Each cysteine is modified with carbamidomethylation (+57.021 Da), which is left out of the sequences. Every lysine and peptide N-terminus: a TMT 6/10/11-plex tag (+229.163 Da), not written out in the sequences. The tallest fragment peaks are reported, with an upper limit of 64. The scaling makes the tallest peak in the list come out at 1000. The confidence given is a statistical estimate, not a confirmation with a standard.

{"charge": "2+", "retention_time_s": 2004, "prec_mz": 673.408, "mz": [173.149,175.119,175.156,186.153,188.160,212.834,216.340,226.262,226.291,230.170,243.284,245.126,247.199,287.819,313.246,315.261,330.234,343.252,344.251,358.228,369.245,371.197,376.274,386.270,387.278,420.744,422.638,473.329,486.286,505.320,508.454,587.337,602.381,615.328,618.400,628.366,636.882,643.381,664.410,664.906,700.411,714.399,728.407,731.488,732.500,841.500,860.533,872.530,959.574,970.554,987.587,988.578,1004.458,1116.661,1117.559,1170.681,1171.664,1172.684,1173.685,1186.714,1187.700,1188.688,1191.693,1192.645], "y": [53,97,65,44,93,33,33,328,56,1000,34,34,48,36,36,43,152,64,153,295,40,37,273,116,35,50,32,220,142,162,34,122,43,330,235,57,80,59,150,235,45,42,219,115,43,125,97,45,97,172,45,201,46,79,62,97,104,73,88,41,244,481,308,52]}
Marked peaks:
376.274 → y1
505.320 → y2
618.400 → y3
731.488 → y4
860.533 → y5
988.578 → y6
358.228 → b1
486.286 → b2
615.328 → b3
728.407 → b4
841.500 → b5
970.554 → b6
330.234 → a1
587.337 → a3
664.410 → p-H2O^2
664.906 → p-NH3^2
230.170 → intact tag
Assignment: QQELIEK
Match confidence: possible, 50%
Could also be: QQEILEK (possible, 50%)
These differ only by I and L, which have the same mass.
Measured neutral mass: 1344.801 Da

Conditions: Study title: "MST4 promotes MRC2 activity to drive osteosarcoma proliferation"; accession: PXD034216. The sample was prepared from Homo sapiens. Sample details: strain: SaOS-2; material: osteosarcoma cells; tmt mix: MST4 overexpression and empty vector control, three replicates each. Cleavage enzyme: trypsin. How were the spectra acquired? On Orbitrap Fusion, using HCD.